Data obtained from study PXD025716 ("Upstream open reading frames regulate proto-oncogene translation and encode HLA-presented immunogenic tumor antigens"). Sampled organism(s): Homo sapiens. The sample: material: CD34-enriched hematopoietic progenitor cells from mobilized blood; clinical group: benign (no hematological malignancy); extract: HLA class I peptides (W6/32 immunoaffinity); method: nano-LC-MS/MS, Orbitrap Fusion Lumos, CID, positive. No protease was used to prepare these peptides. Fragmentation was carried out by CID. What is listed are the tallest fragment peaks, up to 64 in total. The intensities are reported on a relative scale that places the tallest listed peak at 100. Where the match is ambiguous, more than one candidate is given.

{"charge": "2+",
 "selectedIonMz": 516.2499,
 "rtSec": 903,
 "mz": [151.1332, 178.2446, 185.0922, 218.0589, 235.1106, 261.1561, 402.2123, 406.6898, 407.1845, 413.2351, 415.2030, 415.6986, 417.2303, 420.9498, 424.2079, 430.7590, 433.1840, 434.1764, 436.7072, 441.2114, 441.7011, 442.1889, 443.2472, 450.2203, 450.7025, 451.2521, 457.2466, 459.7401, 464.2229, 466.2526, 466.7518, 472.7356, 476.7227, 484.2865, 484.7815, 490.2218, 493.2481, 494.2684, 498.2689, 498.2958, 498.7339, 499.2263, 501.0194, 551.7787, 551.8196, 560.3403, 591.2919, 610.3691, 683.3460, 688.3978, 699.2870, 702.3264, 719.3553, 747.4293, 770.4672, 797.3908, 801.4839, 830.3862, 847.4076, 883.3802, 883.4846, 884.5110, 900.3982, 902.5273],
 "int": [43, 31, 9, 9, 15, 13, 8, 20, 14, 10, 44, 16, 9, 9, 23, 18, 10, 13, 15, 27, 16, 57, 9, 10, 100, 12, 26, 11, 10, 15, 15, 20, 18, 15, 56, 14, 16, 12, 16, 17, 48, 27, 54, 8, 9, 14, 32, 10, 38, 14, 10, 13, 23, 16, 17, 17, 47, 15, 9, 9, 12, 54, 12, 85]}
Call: SPQQNKNCL - 99%
PTMs: none | Explained intensity: 33% | Protein's organism: Homo sapiens
Annotation: 235.11 is y(2) +CL | 591.29 is y(5) +NKN | 719.36 is y(6) +Q | 847.41 is y(7) +Q | 424.21 is y(7)^2 | 472.74 is y(8)^2 +P | 185.09 is b(2) +SP | 441.21 is b(4) +QQ | 683.35 is b(6) +NK | 797.39 is b(7) +N | 900.40 is b(8) +C | 450.70 is b(8)^2 | 702.33 is y(6)-NH3 | 830.39 is y(7)-NH3 | 415.70 is y(7)-NH3^2 | 464.22 is y(8)-NH3^2 | 883.38 is b(8)-NH3 | 441.70 is b(8)-H2O^2 | 442.19 is b(8)-NH3^2